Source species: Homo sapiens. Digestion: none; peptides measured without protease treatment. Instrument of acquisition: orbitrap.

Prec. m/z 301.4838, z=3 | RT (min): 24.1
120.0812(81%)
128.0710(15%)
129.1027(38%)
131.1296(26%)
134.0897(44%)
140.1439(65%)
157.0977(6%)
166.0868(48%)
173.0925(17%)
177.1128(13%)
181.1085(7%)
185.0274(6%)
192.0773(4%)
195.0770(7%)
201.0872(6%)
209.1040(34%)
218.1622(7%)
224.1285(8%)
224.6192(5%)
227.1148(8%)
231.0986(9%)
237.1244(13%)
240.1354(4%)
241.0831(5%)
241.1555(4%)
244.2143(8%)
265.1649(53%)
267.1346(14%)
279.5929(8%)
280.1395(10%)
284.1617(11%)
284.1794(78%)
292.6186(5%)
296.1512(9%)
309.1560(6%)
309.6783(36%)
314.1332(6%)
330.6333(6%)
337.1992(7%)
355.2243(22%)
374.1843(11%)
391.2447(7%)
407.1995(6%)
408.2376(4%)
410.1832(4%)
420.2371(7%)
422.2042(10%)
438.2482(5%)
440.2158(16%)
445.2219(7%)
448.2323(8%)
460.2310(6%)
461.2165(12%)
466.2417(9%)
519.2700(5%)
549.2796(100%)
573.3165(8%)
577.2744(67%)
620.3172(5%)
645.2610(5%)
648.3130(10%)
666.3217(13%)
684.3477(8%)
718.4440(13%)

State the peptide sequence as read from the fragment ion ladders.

At charge 3+, a precursor m/z of 301.4838 gives a neutral mass of 901.430 Da.

y-ion ladder, read starting at the C-terminus, from H2O plus a proton (19.018):
y1 166.0868: +147.0690 = F
y2 237.1244: +71.0376 = A
y3 374.1843: +137.0599 = H
y4 445.2219: +71.0376 = A
y5 573.3165: +128.0946 = K
Interval from the last y ion to the full peptide (MH+): 329.12 = an unresolved gap

Reading from the N-terminal end, the b series starts at a proton (1.007):
b2 201.0872: +200.0799 = a gap (could be A + E, or C + P, in either order)
b? 666.3217: +465.2345 = an unresolved gap
Interval from the last b ion to the full peptide (MH+ less H2O): 218.10 = a gap (could be A + F, in either order)

Between the cleavages of b 201.0872 and y 573.3165, by the precursor mass: 129.04 = E

Reading, N- to C-terminus: [200.0799 Da]EKAHAF (unresolved stretches are given as masses).

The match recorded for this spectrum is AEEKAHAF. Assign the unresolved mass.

200.0799 Da is AE, whose residues add up to 200.080.
Calculated mass 901.429 Da; observed 901.430 Da.

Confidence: high
Fragment annotation:
Imm-F: 120.0812
y(1): 166.0868
a(2): 173.0925
b(2): 201.0872
y(2): 237.1244
internal AHA: 280.1395
internal KAH: 337.1992
y(3): 374.1843
y(7)-18^2: 407.1995
internal KAHA: 408.2376
b(4)-18: 440.2158
y(4): 445.2219
internal EKAH: 466.2417
y(5): 573.3165
b(6)-18: 648.3130
b(6): 666.3217
y(6)-18: 684.3477